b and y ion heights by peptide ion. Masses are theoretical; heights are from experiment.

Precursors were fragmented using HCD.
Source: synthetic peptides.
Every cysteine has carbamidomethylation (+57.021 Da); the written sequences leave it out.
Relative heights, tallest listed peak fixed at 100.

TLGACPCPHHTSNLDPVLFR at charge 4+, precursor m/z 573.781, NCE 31
175.119	8	y1
215.139	23	b2
272.160	7	b3
316.200	38	y5²⁺
322.187	6	y2
343.198	3	b4
373.713	2	y6²⁺
435.271	31	y3
503.228	2	b5
534.340	14	y4
597.298	3	y15³⁺
631.393	100	y5
649.846	2	y11²⁺
650.642	5	y16³⁺
693.328	3	y18³⁺
717.306	5	b13²⁺
746.420	9	y6
766.902	9	y13²⁺
773.848	1	b14²⁺
831.362	8	b15²⁺
859.504	2	y7
895.444	20	y15²⁺
973.547	1	y8
975.459	3	y16²⁺
1060.579	1	y9
1298.685	1	y11

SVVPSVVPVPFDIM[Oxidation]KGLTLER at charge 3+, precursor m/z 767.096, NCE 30
175.119	4	y1
187.108	51	b2
286.176	14	b3
304.162	1	y2
383.229	38	b4
518.293	1	y4
538.810	3	y9²⁺
569.329	2	b6
668.398	1	b7
688.399	6	y6
718.384	67	y12²⁺
767.919	9	y13²⁺
816.445	100	y14²⁺
865.979	24	y15²⁺
915.513	6	y16²⁺
959.029	10	y17²⁺
963.529	3	y8
1007.556	37	y18²⁺
1076.613	3	y9
1191.640	2	y10
1435.761	12	y12
1631.883	13	y14

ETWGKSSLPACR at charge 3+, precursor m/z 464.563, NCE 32
175.119	7	y1
231.098	2	b2
252.123	40	y4²⁺
335.150	7	y2
406.187	25	y3
459.745	2	y8²⁺
488.256	3	y9²⁺
503.239	100	y4
581.295	4	y10²⁺
616.324	3	y5
703.356	4	y6
776.357	3	b7
790.388	10	y7
975.504	2	y9

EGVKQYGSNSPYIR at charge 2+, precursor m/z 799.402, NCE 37
175.119	26	y1
187.071	22	b2
286.140	4	b3
288.203	4	y2
414.235	3	b4
451.266	2	y3
542.293	9	b5
548.319	20	y4
635.351	13	y5
656.836	7	y11²⁺
705.357	2	b6
706.370	2	y12²⁺
749.394	8	y6
836.426	13	y7
893.448	69	y8
1056.511	100	y9
1184.569	66	y10
1312.664	12	y11

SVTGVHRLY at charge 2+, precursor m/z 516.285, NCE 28
182.081	8	y1
187.108	32	b2
288.155	7	b3
294.666	4	y4²⁺
295.165	2	y2
344.200	3	y5²⁺
345.177	7	b4
369.206	9	b7²⁺
372.711	13	y6²⁺
423.235	100	y7²⁺
425.748	12	b8²⁺
444.245	2	b5
451.266	11	y3
472.769	7	y8²⁺
581.304	4	b6
588.325	41	y4
687.394	9	y5
737.405	4	b7
744.415	36	y6
845.463	88	y7

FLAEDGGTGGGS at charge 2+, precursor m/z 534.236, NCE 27
106.050	80	y1
163.071	55	y2
220.093	9	y3
261.160	100	b2
277.114	23	y4
332.197	28	b3
378.162	11	y5
435.183	16	y6
461.239	12	b4
492.205	11	y7
576.266	11	b5
607.232	17	y8
633.288	4	b6
690.309	5	b7
791.357	9	b8
807.312	19	y10
848.378	10	b9
905.400	11	b10

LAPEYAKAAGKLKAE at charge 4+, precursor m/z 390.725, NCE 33
148.060	36	y1
185.128	43	b2
219.098	24	y2
230.642	1	y4²⁺
294.689	3	y5²⁺
323.200	12	y6²⁺
347.193	39	y3
358.719	16	y7²⁺
383.892	2	y11³⁺
394.237	15	y8²⁺
458.285	29	y9²⁺
459.258	100	y13³⁺
460.277	27	y4
482.937	2	y14³⁺
493.803	22	y10²⁺
575.335	44	y11²⁺
588.372	7	y5
639.856	35	y12²⁺
645.393	27	y6
688.383	5	y13²⁺
716.430	23	y7
787.467	28	y8
915.562	8	y9
986.599	5	y10

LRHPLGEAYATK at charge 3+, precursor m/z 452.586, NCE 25
147.113	12	y1
204.129	7	b3²⁺
248.160	11	y2
252.656	7	b4²⁺
270.192	14	b2
309.198	29	b5²⁺
319.198	8	y3
337.708	9	b6²⁺
402.230	20	b7²⁺
407.251	94	b3
437.748	26	b8²⁺
475.253	78	y9²⁺
482.261	9	y4
504.304	4	b4
519.280	17	b9²⁺
543.783	3	y10²⁺
553.298	15	y5
554.799	17	b10²⁺
605.322	4	b11²⁺
617.388	4	b5
621.833	2	y11²⁺
674.410	2	b6
682.341	7	y6
739.362	100	y7
803.452	3	b7
852.446	12	y8
874.489	7	b8
949.499	4	y9
1037.553	1	b9
1108.590	1	b10

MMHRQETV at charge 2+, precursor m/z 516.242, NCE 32
110.071	14	imm H
118.086	8	y1
219.134	14	y2
263.088	8	b2
342.657	8	b5²⁺
385.201	65	y6²⁺
400.147	8	b3
407.178	32	b6²⁺
450.721	20	y7²⁺
457.702	29	b7²⁺
556.248	9	b4
632.336	32	y5
769.395	100	y6
813.349	19	b6
900.436	33	y7
914.397	7	b7

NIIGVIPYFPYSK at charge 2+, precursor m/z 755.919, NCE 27
147.113	2	y1
228.134	67	b2
234.145	3	y2
341.218	25	b3
397.208	2	y3
398.240	20	b4
451.226	3	y7²⁺
494.261	32	y4
497.308	23	b5
610.392	7	b6
641.329	9	y5
642.355	3	y11²⁺
804.393	3	y6
901.445	100	y7
1014.529	35	y8
1113.598	6	y9
1170.619	68	y10
1283.703	35	y11